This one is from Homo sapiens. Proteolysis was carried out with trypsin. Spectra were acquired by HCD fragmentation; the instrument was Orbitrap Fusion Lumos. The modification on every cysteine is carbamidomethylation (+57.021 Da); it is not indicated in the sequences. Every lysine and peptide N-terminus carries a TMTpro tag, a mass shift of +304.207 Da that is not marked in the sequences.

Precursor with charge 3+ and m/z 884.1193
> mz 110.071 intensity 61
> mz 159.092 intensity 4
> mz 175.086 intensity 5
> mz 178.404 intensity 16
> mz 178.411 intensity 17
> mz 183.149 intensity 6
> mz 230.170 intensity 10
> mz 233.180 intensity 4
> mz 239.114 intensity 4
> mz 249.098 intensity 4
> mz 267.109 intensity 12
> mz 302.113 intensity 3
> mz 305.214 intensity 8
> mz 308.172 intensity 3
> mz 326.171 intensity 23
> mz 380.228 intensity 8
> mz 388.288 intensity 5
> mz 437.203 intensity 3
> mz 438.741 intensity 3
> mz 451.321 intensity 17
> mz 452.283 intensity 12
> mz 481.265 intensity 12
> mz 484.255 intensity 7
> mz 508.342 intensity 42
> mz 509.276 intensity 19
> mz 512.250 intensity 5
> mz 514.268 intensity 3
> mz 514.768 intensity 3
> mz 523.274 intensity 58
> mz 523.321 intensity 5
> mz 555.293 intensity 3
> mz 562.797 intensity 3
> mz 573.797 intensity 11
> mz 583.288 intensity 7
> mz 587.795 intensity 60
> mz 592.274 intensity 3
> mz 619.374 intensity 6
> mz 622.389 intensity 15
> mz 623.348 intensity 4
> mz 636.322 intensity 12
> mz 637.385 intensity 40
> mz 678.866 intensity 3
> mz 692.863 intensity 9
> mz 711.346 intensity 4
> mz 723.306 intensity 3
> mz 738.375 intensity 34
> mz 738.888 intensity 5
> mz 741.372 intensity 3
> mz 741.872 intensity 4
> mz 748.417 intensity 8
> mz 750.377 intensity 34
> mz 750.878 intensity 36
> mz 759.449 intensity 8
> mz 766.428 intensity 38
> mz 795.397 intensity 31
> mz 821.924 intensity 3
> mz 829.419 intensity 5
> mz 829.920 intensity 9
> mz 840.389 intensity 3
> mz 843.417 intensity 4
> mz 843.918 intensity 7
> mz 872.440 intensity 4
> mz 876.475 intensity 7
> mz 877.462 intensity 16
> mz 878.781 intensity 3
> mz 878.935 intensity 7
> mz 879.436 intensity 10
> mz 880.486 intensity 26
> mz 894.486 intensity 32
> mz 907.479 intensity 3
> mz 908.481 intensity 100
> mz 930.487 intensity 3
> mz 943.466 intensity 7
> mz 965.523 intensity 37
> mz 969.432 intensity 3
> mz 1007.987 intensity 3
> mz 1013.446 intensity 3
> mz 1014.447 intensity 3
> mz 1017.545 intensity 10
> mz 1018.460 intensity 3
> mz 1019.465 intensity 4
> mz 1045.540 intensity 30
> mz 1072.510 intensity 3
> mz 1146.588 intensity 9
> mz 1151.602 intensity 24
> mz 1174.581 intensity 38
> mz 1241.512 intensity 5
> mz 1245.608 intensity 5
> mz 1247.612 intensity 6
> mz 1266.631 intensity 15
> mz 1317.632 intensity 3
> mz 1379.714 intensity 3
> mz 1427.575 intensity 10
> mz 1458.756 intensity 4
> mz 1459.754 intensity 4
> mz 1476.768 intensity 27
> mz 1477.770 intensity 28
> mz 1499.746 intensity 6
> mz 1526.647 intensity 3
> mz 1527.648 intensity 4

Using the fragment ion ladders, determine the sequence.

The uncharged mass of the precursor at m/z 884.1193 (3+) is 2649.336 Da.

y-ion series, C-terminus onward, starting at 19.018 (water plus a proton):
y1 451.321: +432.303 = K(+304.21)
y2 508.342: +57.021 = G
y3 637.385: +129.043 = E
y4 766.428: +129.043 = E
y5 894.486: +128.058 = Q
y6 965.523: +71.037 = A
y7 1151.602: +186.079 = W
y8 1266.631: +115.029 = D
y9 1379.714: +113.083 = L/I
y10 1476.768: +97.054 = P
The last y ion falls 1173.58 short of MH+, which corresponds to residues left unassigned

The b-ion series, read from the N-terminus, with a start of 1.007 (one proton):
b1 452.283: +451.276 = F with the terminal +304.21
b3 623.348: +171.065 = a gap consistent with G + N
b4 738.375: +115.027 = D
b5 795.397: +57.022 = G
b6 908.481: +113.084 = L/I
b7 1045.540: +137.059 = H
b8 1174.581: +129.041 = E
b ion 1499.746: +325.165 = residues left unassigned

These singly charged ions give only part of the sequence: F(171.065 Da)DGLHEPLDWAQEEGK. Mass does not tell L from I, so L stands for either.

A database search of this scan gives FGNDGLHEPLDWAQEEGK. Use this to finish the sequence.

Gap 171.065 -> GN (171.064)
Its calculated mass is 2649.332 Da, and the precursor gives 2649.336.

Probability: 99%
Marked peaks:
mz,ion
110.071,immonium H
159.092,immonium W
239.114,int HE-CO
249.098,int HE-H2O
267.109,int HE
302.113,int DW
305.214,intact tag
308.172,int GLH
326.171,int PLD
438.741,y5-H2O++
451.321,y1+
452.283,b1+
508.342,y2+
512.250,int PLDW
514.268,b7-H2O++
514.768,b7-H2O++ M+1
523.274,b7++
583.288,int PLDWA
587.795,b8++
619.374,y3-H2O+
623.348,b3+
636.322,b9++
637.385,y3+
692.863,b10++
711.346,int PLDWAQ
738.375,b4+
738.888,y10++
741.372,b11-H2O++
741.872,b11-H2O++ M+1
748.417,y4-H2O+
750.377,b11++
750.878,b11++ M+1
766.428,y4+
795.397,b5+
843.417,b12++
843.918,b12++ M+1
876.475,y5-H2O+
877.462,y5-NH3+
878.935,b13++
879.436,b13++ M+1
880.486,a6+
894.486,y5+
908.481,b6+
965.523,y6+
1017.545,a7+
1045.540,b7+
1146.588,a8+
1151.602,y7+
1174.581,b8+
1266.631,y8+
1379.714,y9+
1458.756,y10-H2O+
1459.754,y10-H2O+ M+1
1476.768,y10+
1477.770,y10+ M+1
1499.746,b11+